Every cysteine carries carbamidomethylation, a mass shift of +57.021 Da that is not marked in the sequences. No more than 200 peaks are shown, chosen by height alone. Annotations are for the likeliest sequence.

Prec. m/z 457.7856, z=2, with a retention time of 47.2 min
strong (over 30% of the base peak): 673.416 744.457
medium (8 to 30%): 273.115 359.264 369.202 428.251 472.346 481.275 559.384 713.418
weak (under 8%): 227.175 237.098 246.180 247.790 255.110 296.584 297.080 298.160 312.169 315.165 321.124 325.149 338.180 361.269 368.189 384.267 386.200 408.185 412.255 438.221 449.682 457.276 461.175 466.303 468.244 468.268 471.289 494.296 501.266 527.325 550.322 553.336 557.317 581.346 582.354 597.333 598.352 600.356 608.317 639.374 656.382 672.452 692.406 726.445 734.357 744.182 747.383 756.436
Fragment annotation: y2 +VK (246.180) | y3 +L (359.264) | y4 +I (472.346) | y5 +S (559.384) | y6 +N (673.416) | y7 +A (744.457) | y7-H2O (726.445) | b4-H2O (338.180) | internal-IL (227.175) | internal-NSI (315.165) | internal-IANS (386.200) | internal-NSIL (428.251)
Best hit: GIANSILVK [high, 99%]
Chemical formula: C41H75N11O12; Calculated monoisotopic mass: 913.5597 Da; Precursor mass error: -3.3 ppm; Matched intensity: 50%; Backbone bonds with an ion: 6 of 8

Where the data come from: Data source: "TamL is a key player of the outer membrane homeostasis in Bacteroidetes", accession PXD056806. The material is from Flavobacterium johnsoniae. Peptides were generated by digestion with trypsin. These spectra were measured on timsTOF Pro.